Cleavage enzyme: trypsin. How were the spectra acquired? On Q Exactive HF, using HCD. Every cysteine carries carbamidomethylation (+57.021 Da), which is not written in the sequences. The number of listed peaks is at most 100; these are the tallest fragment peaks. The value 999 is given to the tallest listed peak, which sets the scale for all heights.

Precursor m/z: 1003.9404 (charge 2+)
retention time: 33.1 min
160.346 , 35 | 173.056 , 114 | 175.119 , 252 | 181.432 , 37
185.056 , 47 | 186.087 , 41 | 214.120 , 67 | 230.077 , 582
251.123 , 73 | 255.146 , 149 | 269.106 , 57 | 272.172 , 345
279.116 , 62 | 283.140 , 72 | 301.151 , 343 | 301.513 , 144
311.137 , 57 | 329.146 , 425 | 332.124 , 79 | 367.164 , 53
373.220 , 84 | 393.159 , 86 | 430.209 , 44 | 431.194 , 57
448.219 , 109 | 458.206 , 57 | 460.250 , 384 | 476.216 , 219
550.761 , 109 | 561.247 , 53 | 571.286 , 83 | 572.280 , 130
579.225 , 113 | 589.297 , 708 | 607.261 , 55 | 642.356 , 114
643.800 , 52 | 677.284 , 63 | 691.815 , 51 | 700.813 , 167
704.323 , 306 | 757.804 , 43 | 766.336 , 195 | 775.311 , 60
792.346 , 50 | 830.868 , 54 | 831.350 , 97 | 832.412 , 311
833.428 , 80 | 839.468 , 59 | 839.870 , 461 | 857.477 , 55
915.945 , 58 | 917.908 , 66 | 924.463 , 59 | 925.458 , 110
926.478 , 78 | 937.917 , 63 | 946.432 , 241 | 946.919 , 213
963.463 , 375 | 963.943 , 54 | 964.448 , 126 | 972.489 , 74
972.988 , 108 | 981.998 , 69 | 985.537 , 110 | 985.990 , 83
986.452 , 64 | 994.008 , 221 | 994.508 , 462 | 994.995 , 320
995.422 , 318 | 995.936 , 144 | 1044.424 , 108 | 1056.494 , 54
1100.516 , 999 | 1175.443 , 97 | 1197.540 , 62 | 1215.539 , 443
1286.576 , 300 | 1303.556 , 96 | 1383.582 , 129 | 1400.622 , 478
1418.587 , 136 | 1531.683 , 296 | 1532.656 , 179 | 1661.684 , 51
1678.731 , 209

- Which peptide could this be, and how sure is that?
  DGGVFMNADHMKDQ(+0.98)STPR
ID confidence: high, 99%

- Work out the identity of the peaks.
  b2 173.056 | y1 175.119 | int. NA 186.087 | int. GGV 214.120 | b3 230.077 | int. FM-CO 251.123 | y2-NH3 255.146 | int. HM 269.106 | y2 272.172 | int. FM 279.116 | a4 301.151 | b4-H2O 311.137 | b4 329.146 | y3 373.220 | int. FMN 393.159 | a5 448.219 | b5-H2O 458.206 | y4 460.250 | b5 476.216 | y9 2+ 550.761 | y5-H2O 571.286 | b11-H2O 2+ 579.225 | y5 589.297 | b6 607.261 | y11 2+ 643.800 | y12-H2O 2+ 691.815 | y12 2+ 700.813 | y6 704.323 | y13 2+ 766.336 | b8-NH3 775.311 | b8 792.346 | y14-H2O 2+ 830.868 | y14-NH3 2+ 831.350 | y7 832.412 | y14 2+ 839.870 | y16 2+ 917.908 | y17-NH3 2+ 937.917 | y17 2+ 946.432 | y8 963.463 | parent-NH3 2+ 995.422 | b10 1044.424 | y9 1100.516 | y10-H2O 1197.540 | y10 1215.539 | y11 1286.576 | b12 1303.556 | y12-NH3 1383.582 | y12 1400.622 | b13 1418.587 | y13 1531.683 | y14-NH3 1661.684 | y14 1678.731

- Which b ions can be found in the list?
  b2, b3, b4, b5, b6, b8, b10, b12 and b13.

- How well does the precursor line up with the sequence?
  By calculation the m/z is 1003.9384, which means an error of +2.0 ppm.

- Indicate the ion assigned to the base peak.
  m/z 1100.516 is assigned as y9, that is, the last 9 residues (HMKDQSTPR), charge 1+.

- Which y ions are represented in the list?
  y1, y2, y3, y4, y5, y6, y7, y8, y9, y10, y11, y12, y13, y14, y16 and y17.